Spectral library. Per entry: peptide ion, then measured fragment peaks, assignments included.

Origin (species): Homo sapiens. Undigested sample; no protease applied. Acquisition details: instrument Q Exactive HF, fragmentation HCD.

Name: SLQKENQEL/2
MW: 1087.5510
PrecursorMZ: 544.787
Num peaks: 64
84.05 185 immonium E-H2O
84.08 427 immonium K-NH3
86.10 371 immonium L/I
87.06 59 immonium N
101.07 221 immonium Q
102.06 189 immonium E
110.07 144
115.09 26
120.08 81
126.06 104
129.10 485
132.10 210 y(1)
136.08 29
138.06 122
143.12 24
157.13 25
168.07 44
173.09 39
173.13 999 a(2)
183.15 29
186.08 26
186.12 27
189.09 46
197.13 63
201.09 31
201.12 261 b(2)
203.10 24
204.09 132
214.68 47
217.08 38
231.10 27
239.15 35
240.14 61
243.13 191 y(2)-H2O
257.16 23 internal-QK
329.18 36 b(3)
342.18 31
359.20 50
371.20 29 y(3)-H2O
413.74 32
414.72 29 b(7)^2+
435.72 26 y(7)-H2O^2+
483.22 32
500.25 52 internal-QKEN
526.86 125
562.88 50
586.32 30 b(5)
594.25 33
611.28 47
628.31 36
629.30 23
633.37 24
700.37 41 b(6)
717.39 24
722.31 24
723.30 23
740.33 54
757.35 32
760.39 55 y(6)
828.43 47 b(7)
870.43 40 y(7)-H2O
871.42 60 y(7)-NH3
886.46 80
888.44 45 y(7)
Certainty: near certain

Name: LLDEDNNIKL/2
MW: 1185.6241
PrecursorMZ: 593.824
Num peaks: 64
84.05 32 immonium E-H2O
84.08 173 immonium K-NH3
86.05 25
86.10 999 immonium L/I
91.06 14
101.07 19
102.06 26 immonium E
110.07 93
115.09 16
120.08 71
129.10 332
132.10 55 y(1)
136.08 70
138.06 17
143.12 17
157.13 13
161.09 14
173.09 15
183.11 16
199.18 612 a(2)
200.14 15
201.09 18
201.12 28 internal-LD-CO
214.35 19
215.14 13
217.08 15 internal-DE-CO
218.06 20
219.08 30
226.16 15
227.18 145 b(2)
229.09 15 internal-NN
229.12 30 internal-LD
239.10 17
242.19 23 y(2)-H2O
243.13 14
245.08 25 internal-DE
260.20 122 y(2)
266.13 13
285.01 20
342.20 33 b(3)
344.12 25 internal-DNN
355.07 46
356.07 63
373.28 14 y(3)
376.15 17
408.16 15
443.69 13
457.21 18 internal-DNNI
553.29 29
571.16 28
588.19 62
601.37 36 y(5)
656.25 20
684.25 29
701.28 76
716.40 40 y(6)
797.34 14 b(7)-NH3
814.36 15 b(7)
845.44 46 y(7)
941.47 15
942.46 20 y(8)-H2O
943.44 17 y(8)-NH3
960.47 208 y(8)
1073.56 54 y(9)
Certainty: near certain

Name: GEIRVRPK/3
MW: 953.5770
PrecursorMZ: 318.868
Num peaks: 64
70.07 189 immonium P
72.08 105 immonium V
74.06 41 y(1)^2+
84.05 116 immonium E-H2O
84.08 380 immonium K-NH3
86.10 362 immonium L/I
96.05 40
102.06 158 immonium E
104.07 66
110.07 38
112.09 46 immonium R-NH3
113.07 29
115.09 43
116.07 41
120.08 42
122.08 142
124.04 97
129.10 187 y(1)-H2O
130.05 33
130.09 47 y(1)-NH3
132.10 42
141.07 397
147.11 52 y(1)
154.09 166
159.08 423 a(2)
170.05 27
172.10 79
187.07 144 b(2)
197.13 99
198.11 64
205.64 50
213.38 61
215.14 24
226.16 41 y(2)-H2O
227.14 30 y(2)-NH3
244.17 36 y(2)
253.17 43
256.85 50 y(6)^3+
263.19 36
293.86 199
298.20 37
299.86 79 y(7)^3+
301.51 26
307.19 52
312.86 28 precursor-H2O^3+
320.72 438
328.22 79 y(5)^2+
356.22 36 b(6)^2+
365.22 24
367.74 24
375.76 74
376.23 50
376.25 238 y(6)-NH3^2+
384.76 999 y(6)^2+
385.24 133
404.74 36 b(7)^2+
413.75 165
431.77 112
440.28 235 y(7)-H2O^2+
441.28 59
449.29 343 y(7)^2+
469.28 29
499.34 63 y(4)
508.34 24
Certainty: near certain